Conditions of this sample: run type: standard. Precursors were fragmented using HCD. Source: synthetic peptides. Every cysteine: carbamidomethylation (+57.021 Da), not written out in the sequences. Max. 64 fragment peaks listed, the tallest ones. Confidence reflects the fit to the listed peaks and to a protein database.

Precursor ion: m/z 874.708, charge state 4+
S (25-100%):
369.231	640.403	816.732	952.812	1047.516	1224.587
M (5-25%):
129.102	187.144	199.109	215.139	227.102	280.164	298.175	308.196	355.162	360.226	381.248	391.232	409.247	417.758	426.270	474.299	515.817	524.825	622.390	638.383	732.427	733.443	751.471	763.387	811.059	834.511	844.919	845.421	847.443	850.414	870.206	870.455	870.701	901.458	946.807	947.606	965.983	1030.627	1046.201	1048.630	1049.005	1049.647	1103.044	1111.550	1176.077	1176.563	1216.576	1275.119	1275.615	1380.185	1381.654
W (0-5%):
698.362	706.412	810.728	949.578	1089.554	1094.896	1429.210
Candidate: TLKPTVPPLTPEQYELYMYREVDTLELTR
Assignment confidence: 99%
Calculated mass: 3494.8007 Da; Explained intensity: 82%; Backbone bonds with an ion: 15 of 28; Residues the ladder does not order: T1-L2, K3-V6, M18-V22, T24-R29
What each peak is:
1224.587 y(19)²⁺
816.732 y(19)³⁺
640.403 b(6)
952.812 y(23)³⁺
1047.516 y(16)²⁺
369.231 b(7)²⁺
1275.615 y(20)²⁺ M+1
1111.550 y(17)²⁺
417.758 b(8)²⁺
1048.630 b(10)
870.455 precursor-NH3⁴⁺
870.701 precursor-NH3⁴⁺ M+1
965.983 y(15)²⁺
850.414 y(20)³⁺
409.247 b(8)-NH3²⁺
732.427 y(6)
845.421 y(13)²⁺ M+1
1275.119 y(20)²⁺
901.458 y(14)²⁺
524.825 b(10)²⁺
834.511 b(8)
1176.077 y(18)²⁺
844.919 y(13)²⁺
227.102 int(PE)
1030.627 b(10)-H2O
187.144 a(2)
426.270 int(KPTV)
947.606 b(9)
355.162 int(PEQ)
622.390 b(6)-H2O
763.387 y(12)²⁺
474.299 b(9)²⁺
360.226 b(7)-H2O²⁺
1103.044 y(17)-NH3²⁺
199.109 int(PT)
215.139 b(2)
1380.185 y(22)²⁺
298.175 int(PTV)
847.443 y(7)
308.196 int(PPL)
870.206 precursor-H2O⁴⁺
280.164 int(PTV-H2O)
515.817 b(10)-H2O²⁺